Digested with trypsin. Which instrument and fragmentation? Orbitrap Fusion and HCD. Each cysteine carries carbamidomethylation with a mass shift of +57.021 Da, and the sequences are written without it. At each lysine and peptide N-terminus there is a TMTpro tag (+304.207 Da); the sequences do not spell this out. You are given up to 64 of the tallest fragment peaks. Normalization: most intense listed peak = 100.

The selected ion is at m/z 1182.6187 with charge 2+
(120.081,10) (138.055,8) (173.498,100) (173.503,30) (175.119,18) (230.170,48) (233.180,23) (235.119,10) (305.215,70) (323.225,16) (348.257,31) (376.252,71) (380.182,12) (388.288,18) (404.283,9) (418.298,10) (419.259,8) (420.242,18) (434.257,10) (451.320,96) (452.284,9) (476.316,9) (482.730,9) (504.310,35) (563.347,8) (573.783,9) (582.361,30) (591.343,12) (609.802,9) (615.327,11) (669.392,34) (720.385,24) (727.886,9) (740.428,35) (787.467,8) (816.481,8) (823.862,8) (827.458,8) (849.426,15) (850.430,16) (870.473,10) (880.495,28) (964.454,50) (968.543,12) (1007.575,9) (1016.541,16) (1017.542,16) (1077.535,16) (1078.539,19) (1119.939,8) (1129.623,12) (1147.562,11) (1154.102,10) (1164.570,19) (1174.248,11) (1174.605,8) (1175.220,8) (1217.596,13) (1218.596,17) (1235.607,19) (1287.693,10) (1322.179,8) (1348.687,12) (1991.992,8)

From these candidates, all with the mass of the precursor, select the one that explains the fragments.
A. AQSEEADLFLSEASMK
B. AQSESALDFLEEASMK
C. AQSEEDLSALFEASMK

Choice C, AQSEEDLSALFEASMK. The matched b and y ions number 9 for A, 8 for B and 17 for C.

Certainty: 99%
Ion assignments: y1 at 451.320; y2 at 582.361; y3 at 669.392; y4 at 740.428; y6 at 1016.541; y7 at 1129.623; y9 at 1287.693; b1 at 376.252; b2 at 504.310; b3 at 591.343; b4 at 720.385; b5 at 849.426; b6 at 964.454; b7 at 1077.535; b8 at 1164.570; b9 at 1235.607; b10 at 1348.687; b9-H2O at 1217.596; a1 at 348.257; a2 at 476.316; a3 at 563.347; imm(F) at 120.081; whole tag at 305.215; b5 isotope at 850.430; y6 isotope at 1017.542; b7 isotope at 1078.539; b9-H2O isotope at 1218.596